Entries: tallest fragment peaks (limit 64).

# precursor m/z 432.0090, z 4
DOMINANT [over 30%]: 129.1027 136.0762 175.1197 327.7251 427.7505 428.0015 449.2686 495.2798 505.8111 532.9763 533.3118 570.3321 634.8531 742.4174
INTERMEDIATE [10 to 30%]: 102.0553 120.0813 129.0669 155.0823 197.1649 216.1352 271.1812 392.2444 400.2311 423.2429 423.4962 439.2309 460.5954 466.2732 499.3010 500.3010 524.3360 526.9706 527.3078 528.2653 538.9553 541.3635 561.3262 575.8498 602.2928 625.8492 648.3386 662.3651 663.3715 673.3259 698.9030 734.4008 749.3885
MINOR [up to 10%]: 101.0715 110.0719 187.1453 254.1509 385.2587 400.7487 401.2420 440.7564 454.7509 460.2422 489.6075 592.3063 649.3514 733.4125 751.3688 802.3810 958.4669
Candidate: KISKEEINELPLRR
Match probability: 99%
Modified residues: none
Molecular formula: C75H133N23O23
Mass error: +7.2 ppm
Bond coverage: 11 of 13
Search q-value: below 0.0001
Taxon: Nitratidesulfovibrio vulgaris
Precursor neutral mass: 1724.007 Da
Order not shown by the fragments: P11-R13
Assignments: 449.27 (y7^2+); 634.85 (y10^2+); 427.75 (precursor-NH3^4+); 428.00 (precursor-NH3^4+ iso1); 505.81 (y8^2+); 495.28 (y12^3+); 742.42 (y12^2+); 570.33 (y9^2+); 533.31 (y13^3+ iso1); 327.73 (y5^2+); 532.98 (y13^3+); 175.12 (y1); 698.90 (y11^2+); 392.24 (y6^2+); 466.27 (y11^3+); 524.34 (y4-NH3); 216.14 (int(SK)); 102.06 (Imm-E); 561.33 (y9-H2O^2+); 541.36 (y4); 271.18 (y4^2+); 625.85 (y10-H2O^2+); 733.41 (y12-H2O^2+); 440.76 (y7-NH3^2+)

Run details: Organisms in this study: Nitratidesulfovibrio vulgaris str. Hildenborough and Methanococcus maripaludis S2. Experimental condition: material: whole cells; medium: CCMA medium, anaerobic, 37 °C; time: stationary phase. Proteolytic enzyme: trypsin. The instrument was Orbitrap Exploris 480, and the fragmentation method was HCD.